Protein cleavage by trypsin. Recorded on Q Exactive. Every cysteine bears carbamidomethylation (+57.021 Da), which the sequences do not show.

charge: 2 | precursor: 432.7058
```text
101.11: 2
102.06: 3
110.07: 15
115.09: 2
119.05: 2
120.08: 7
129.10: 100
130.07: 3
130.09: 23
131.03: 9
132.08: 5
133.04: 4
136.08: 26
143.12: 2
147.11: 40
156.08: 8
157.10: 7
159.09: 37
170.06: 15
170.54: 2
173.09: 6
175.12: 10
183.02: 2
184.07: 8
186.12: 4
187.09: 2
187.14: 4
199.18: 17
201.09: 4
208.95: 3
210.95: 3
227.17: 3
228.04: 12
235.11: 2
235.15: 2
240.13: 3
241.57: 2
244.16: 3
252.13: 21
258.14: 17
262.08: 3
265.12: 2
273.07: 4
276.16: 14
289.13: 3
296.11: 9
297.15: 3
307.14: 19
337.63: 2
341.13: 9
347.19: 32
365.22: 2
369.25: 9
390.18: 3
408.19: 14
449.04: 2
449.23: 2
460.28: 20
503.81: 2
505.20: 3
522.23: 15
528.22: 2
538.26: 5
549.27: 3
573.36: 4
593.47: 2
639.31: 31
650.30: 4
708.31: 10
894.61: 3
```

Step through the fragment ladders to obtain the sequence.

The 2+ precursor at m/z 432.7058 corresponds to a neutral mass of 863.397 Da.

From a start of water plus a proton (19.018), the y ions read from the C-terminal end:
y1 147.11: +128.09 = K
y2 307.14: +160.03 = C(+57.02)
y3 408.19: +101.05 = T
y4 522.23: +114.04 = N
y5 708.31: +186.08 = W
Intact peptide (MH+) less the final y ion: 156.09 = tentatively R, or G + V, order unknown

Together the steps give <gap 156.09>WNTCK, with each open stretch written as its mass.

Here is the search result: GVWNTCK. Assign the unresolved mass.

156.09 = GV (calculated 156.090)
Total: 863.396 Da calculated, 863.397 Da from the precursor.

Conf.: 99%
Identified fragments: 101.11 Imm-K | 129.10 a(2) | 130.09 y(1)-NH3 | 133.04 Imm-C(cam) | 147.11 y(1) | 157.10 b(2) | 159.09 Imm-W | 262.08 int TC | 289.13 y(2)-H2O | 307.14 y(2) | 390.18 y(3)-H2O | 408.19 y(3) | 505.20 y(4)-NH3 | 522.23 y(4) | 708.31 y(5)